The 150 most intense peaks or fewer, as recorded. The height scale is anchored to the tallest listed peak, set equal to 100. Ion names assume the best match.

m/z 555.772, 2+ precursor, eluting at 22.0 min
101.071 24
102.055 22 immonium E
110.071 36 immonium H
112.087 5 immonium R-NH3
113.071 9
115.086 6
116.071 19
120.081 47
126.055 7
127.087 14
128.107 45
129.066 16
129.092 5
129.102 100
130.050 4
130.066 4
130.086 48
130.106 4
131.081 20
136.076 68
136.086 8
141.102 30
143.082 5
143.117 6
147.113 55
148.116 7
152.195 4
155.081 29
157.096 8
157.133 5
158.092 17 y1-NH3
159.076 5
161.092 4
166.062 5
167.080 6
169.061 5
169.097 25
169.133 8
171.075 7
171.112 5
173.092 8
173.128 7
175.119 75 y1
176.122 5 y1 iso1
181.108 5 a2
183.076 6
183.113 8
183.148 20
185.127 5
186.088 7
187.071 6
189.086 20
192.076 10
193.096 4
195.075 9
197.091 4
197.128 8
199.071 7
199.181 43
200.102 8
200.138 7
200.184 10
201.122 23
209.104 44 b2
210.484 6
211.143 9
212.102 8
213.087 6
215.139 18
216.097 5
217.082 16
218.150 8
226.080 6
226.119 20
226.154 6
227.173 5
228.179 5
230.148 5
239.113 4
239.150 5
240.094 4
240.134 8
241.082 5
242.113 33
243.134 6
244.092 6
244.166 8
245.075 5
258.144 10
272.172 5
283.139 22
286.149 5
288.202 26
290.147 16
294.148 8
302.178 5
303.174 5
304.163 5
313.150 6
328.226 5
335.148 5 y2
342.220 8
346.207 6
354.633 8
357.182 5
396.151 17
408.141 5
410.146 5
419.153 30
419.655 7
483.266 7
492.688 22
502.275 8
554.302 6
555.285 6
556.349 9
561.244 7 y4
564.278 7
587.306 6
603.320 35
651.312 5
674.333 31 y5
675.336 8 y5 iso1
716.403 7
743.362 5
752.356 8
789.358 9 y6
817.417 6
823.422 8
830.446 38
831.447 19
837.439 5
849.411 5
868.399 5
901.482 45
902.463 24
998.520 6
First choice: AHIDLPEC[Carbamidomethyl]R [probable, 90%]
Modifications: carbamidomethylation on C8
Calculated mass: 1109.5288 Da
Share of listed intensity explained: 15%
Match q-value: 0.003
Species: Phaeodactylum tricornutum
Further peaks fit a co-eluting peptide: LPANLTQAQR, 2+, precursor 556.32. Ions: 211.143 b2, 502.275 y4, 603.320 y5, 716.403 y6, 830.446 y7, 901.482 y8

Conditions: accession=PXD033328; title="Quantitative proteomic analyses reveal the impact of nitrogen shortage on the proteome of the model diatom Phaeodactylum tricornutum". This sample is of Phaeodactylum tricornutum origin. The study provides a reference proteome of the model diatom Phaeodactylum tricornutum under nitrogen shortage. Cells were grown for 7 days in triplicate flasks in nitrogen-rich (10N10P) or nitrate-free (00N10P) artificial seawater medium, and proteomes were compared by label-free quantitative proteomics. Sample conditions: strain: Pt1 CCMP2561; material: cells; time: 7 days. The digestion used trypsin. The mass spectrometer used was Q Exactive HF, with HCD as the fragmentation method.